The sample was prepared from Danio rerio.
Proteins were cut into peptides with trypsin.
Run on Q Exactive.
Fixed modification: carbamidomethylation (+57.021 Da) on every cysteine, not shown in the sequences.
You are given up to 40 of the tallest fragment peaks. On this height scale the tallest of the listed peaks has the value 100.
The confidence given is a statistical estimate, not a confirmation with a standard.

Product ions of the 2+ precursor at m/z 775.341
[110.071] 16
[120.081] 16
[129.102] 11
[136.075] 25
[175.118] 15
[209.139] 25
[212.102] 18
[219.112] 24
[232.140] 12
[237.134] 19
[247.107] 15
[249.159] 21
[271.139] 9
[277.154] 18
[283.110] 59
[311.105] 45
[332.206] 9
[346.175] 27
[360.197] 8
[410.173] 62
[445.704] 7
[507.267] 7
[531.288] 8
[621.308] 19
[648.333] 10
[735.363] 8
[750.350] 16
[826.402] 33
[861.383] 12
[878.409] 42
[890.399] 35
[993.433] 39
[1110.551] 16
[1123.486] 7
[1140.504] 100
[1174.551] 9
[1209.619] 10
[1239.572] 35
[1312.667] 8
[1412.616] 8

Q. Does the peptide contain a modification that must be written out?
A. Yes; oxidation on M1.

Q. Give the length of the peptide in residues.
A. Length: 12 residues.

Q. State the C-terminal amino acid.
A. Arginine (R)

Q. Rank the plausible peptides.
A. M(+15.99)YVFDQENFQGR (confidence 0.99)

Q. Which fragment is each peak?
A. 175.118: y1, 232.140: y2, 360.197: y3, 507.267: y4, 621.308: y5, 750.350: y6, 878.409: y7, 993.433: y8, 1140.504: y9, 1239.572: y10, 311.105: b2, 410.173: b3, 861.383: y7-NH3, 1123.486: y9-NH3, 247.107: b2-CH4SO, 346.175: b3-CH4SO, 283.110: a2, 120.081: F immonium, 136.075: Y immonium